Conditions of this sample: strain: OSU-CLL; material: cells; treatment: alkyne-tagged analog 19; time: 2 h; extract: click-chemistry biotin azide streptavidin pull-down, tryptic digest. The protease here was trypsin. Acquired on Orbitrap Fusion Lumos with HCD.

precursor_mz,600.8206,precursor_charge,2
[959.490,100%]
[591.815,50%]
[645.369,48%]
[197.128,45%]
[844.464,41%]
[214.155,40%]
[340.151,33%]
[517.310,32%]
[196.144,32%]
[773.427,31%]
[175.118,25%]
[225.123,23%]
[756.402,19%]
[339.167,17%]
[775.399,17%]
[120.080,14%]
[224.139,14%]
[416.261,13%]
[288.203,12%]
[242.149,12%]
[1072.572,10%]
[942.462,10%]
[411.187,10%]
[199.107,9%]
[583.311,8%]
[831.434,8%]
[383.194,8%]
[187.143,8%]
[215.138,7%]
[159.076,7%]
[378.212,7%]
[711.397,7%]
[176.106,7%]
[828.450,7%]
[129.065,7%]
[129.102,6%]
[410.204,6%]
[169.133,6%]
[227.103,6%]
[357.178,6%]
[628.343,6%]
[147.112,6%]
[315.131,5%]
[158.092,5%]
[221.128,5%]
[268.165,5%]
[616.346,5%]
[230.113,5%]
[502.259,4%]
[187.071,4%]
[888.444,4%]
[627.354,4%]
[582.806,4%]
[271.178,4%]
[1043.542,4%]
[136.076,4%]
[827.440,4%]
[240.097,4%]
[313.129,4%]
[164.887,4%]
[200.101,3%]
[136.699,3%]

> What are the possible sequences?
QLDAQQTQLR (0.99)

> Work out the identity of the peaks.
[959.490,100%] y8
[591.815,50%] prec-H2O^2
[645.369,48%] y5
[197.128,45%] unassigned
[844.464,41%] y7
[214.155,40%] a2
[340.151,33%] b3-NH3
[517.310,32%] y4
[196.144,32%] unassigned
[773.427,31%] y6
[175.118,25%] y1
[225.123,23%] b2-NH3
[756.402,19%] y6-NH3
[339.167,17%] b3-H2O
[775.399,17%] unassigned
[120.080,14%] unassigned
[224.139,14%] b2-H2O
[416.261,13%] y3
[288.203,12%] y2
[242.149,12%] b2
[1072.572,10%] y9
[942.462,10%] y8-NH3
[411.187,10%] b4-NH3
[199.107,9%] unassigned
[583.311,8%] unassigned
[831.434,8%] unassigned
[383.194,8%] unassigned
[187.143,8%] unassigned
[215.138,7%] unassigned
[159.076,7%] internal DA-CO
[378.212,7%] y6-H2O^2
[711.397,7%] unassigned
[176.106,7%] unassigned
[828.450,7%] unassigned
[129.065,7%] unassigned
[129.102,6%] unassigned
[410.204,6%] b4-H2O
[169.133,6%] unassigned
[227.103,6%] unassigned
[357.178,6%] b3
[628.343,6%] y5-NH3
[147.112,6%] unassigned
[315.131,5%] internal DAQ
[158.092,5%] y1-NH3
[221.128,5%] unassigned
[268.165,5%] unassigned
[616.346,5%] unassigned
[230.113,5%] internal QT
[502.259,4%] unassigned
[187.071,4%] internal DA
[888.444,4%] unassigned
[627.354,4%] y5-H2O
[582.806,4%] unassigned
[271.178,4%] y2-NH3
[1043.542,4%] unassigned
[136.076,4%] unassigned
[827.440,4%] y7-NH3
[240.097,4%] unassigned
[313.129,4%] unassigned
[164.887,4%] unassigned
[200.101,3%] internal AQ
[136.699,3%] unassigned

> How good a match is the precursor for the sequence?
Expected m/z 600.8202; deviation +0.7 ppm.

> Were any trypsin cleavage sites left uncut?
None.

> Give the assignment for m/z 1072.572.
Ion y9 is the peak at m/z 1072.572: the last 9 residues (LDAQQTQLR), charge 1+.